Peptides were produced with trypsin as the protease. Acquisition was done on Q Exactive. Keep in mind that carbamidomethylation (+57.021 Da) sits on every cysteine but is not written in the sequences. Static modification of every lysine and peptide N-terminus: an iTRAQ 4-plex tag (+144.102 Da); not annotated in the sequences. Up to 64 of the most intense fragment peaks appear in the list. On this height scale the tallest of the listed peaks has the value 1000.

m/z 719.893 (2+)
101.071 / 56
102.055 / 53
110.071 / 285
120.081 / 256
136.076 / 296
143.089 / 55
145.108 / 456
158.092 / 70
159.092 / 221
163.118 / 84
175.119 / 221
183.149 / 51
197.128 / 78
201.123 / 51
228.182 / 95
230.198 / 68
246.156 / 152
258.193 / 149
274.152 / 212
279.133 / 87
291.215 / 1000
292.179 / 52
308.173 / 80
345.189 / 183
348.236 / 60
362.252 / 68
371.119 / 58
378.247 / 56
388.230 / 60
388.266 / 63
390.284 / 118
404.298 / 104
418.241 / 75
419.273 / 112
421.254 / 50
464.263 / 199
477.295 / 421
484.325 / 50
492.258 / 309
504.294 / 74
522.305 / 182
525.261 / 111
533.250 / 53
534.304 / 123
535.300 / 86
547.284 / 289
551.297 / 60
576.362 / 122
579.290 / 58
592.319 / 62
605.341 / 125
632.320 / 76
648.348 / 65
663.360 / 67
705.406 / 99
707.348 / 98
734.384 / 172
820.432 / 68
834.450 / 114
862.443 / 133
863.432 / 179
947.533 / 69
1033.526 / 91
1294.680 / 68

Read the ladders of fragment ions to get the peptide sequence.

The precursor's neutral mass is 1437.771 Da, given m/z 719.893 and charge 2+.

y ladder, read from the C-terminal end, beginning with water plus a proton (19.018):
y1 291.215: +272.197 = K(+144.10)
y2 477.295: +186.080 = W
y3 576.362: +99.067 = V
y4 705.406: +129.044 = E
y5 834.450: +129.044 = E
y6 947.533: +113.083 = L/I
Delta (MH+ - last y): 491.25 = an unresolved gap

b series, reading in from the N-terminus, initial value a proton (1.007):
b1 274.152: +273.145 = E with the terminal +144.10
b2 345.189: +71.037 = A
b3 492.258: +147.069 = F
b4 605.341: +113.083 = L/I
b5 734.384: +129.043 = E
b6 863.432: +129.048 = E
What remains between the final b ion and the whole peptide (MH+, less water)? 557.34 = an unresolved gap

The peptide comes out as EAFLEEVWK, calculated mass 1437.775 Da. Note that the steps do not separate L from I.

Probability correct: 0.99
Peak annotations: y1 = 291.22, y2 = 477.30, y3 = 576.36, y4 = 705.41, y5 = 834.45, y6 = 947.53, b1 = 274.15, b2 = 345.19, b3 = 492.26, b4 = 605.34, b5 = 734.38, b6 = 863.43, a1 = 246.16, a3 = 464.26, imm. E = 102.06, imm. F = 120.08, imm. W = 159.09, whole tag = 145.11